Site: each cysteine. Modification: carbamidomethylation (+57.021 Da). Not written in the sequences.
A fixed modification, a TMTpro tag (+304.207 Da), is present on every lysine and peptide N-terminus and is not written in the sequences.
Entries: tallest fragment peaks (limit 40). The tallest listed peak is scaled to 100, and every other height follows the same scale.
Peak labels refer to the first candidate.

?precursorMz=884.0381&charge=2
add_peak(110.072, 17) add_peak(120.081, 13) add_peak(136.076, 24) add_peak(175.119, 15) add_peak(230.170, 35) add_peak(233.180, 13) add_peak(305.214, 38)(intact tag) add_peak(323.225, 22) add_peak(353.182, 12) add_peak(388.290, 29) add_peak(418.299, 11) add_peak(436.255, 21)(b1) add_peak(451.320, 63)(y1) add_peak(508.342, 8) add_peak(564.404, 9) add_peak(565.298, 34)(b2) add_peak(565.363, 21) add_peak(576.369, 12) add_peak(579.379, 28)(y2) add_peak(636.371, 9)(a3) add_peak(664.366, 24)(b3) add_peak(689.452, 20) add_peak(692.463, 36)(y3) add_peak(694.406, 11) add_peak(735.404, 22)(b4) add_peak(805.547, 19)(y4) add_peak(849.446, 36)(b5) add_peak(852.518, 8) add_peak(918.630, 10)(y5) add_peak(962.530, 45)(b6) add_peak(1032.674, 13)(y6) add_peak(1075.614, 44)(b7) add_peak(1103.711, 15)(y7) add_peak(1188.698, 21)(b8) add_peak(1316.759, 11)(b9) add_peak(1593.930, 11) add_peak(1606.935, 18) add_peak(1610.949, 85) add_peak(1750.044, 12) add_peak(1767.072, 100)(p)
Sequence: MEVANLLLQK [0.99]
PTMs: only the fixed ones | Molecular formula: C67[13C]14H141N15[15N]4O21S | Monoisotopic mass: 1766.0621 Da | Precursor mass error: -0.3 ppm | Matched intensity: 59% | Bonds covered: 9 of 9 | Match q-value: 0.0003 | Source protein: Ankyrin-3 isoform X22 (ANK3, A0A9F5N0V8) | Species: Python bivittatus | Measured neutral mass: 1766.062 Da

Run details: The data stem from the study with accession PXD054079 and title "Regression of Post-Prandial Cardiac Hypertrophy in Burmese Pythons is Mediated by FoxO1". The sample comes from Python bivittatus. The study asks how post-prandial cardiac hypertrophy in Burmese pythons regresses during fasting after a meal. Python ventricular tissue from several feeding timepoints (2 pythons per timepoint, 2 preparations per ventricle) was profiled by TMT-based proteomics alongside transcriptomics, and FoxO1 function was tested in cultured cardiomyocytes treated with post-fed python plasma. Sample conditions: material: heart ventricle tissue; mixed: pooled feeding timepoints (TMT multiplex). Protease for the digest: trypsin. Spectra from Q Exactive HF-X. Fragment peaks have been charge-reduced to 1+ wherever their charge could be determined.